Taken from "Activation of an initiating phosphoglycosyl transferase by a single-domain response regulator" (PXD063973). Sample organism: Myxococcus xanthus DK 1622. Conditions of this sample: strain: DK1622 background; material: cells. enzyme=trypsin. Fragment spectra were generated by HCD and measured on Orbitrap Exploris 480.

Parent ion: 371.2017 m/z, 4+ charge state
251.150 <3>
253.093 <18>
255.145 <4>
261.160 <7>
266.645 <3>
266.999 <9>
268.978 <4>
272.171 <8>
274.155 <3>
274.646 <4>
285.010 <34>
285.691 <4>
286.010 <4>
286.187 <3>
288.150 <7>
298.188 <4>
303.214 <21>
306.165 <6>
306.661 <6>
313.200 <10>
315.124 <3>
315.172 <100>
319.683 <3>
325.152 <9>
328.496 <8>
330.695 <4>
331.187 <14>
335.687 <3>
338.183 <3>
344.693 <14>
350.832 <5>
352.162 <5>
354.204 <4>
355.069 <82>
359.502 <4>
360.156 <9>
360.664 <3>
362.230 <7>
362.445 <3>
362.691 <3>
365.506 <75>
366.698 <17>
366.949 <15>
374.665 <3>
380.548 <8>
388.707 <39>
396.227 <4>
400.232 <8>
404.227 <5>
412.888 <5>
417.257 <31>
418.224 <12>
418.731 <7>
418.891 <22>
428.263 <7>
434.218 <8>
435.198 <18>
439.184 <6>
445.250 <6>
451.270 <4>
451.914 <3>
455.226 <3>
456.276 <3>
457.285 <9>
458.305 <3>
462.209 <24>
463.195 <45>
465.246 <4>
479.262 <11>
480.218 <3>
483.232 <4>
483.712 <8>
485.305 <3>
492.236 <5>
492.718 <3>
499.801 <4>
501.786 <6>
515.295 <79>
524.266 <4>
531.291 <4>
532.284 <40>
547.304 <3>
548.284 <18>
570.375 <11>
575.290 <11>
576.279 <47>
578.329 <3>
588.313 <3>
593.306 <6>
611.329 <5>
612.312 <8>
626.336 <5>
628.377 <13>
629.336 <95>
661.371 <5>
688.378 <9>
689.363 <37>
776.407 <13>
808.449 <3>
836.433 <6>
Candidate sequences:
1) QVDHIIFPDNKR (confidence 99%)
PTMs: none | Molecular formula: C66H104N20O19 | Monoisotopic mass: 1480.7787 Da | Error: -0.7 ppm | Share of listed intensity explained: 57% | Bond coverage: 10 of 11 | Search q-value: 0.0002 | Neutral mass: 1480.778 Da | Stretches of unproven order: K11-R12
Identified fragments:
251.15 → internal HI
253.09 → internal DH
261.16 → internal IF
266.65 → y4 2+
286.19 → y2-NH3
288.15 → b5-H2O 2+
303.21 → y2
306.17 → y5-H2O 2+
306.66 → y5-NH3 2+
315.17 → y5 2+
325.15 → b3-H2O
344.69 → b6-H2O 2+
352.16 → internal VDH
360.16 → internal FPD
366.70 → precursor-H2O 4+
366.95 → precursor-NH3 4+
380.55 → y9 3+
388.71 → y6 2+
400.23 → y3-NH3
417.26 → y3
418.22 → b7-H2O 2+
418.89 → y10 3+
445.25 → y7 2+
451.91 → y11 3+
455.23 → internal PDNK
462.21 → b4-H2O
463.20 → b4-NH3
465.25 → internal VDHI
479.26 → internal DHII
480.22 → b4
501.79 → y8 2+
524.27 → b9-H2O 2+
532.28 → y4
575.29 → b5-H2O
576.28 → b5-NH3
593.31 → b5
611.33 → y5-H2O
612.31 → y5-NH3
629.34 → y5
688.38 → b6-H2O
689.36 → b6-NH3
776.41 → y6
836.43 → b7-NH3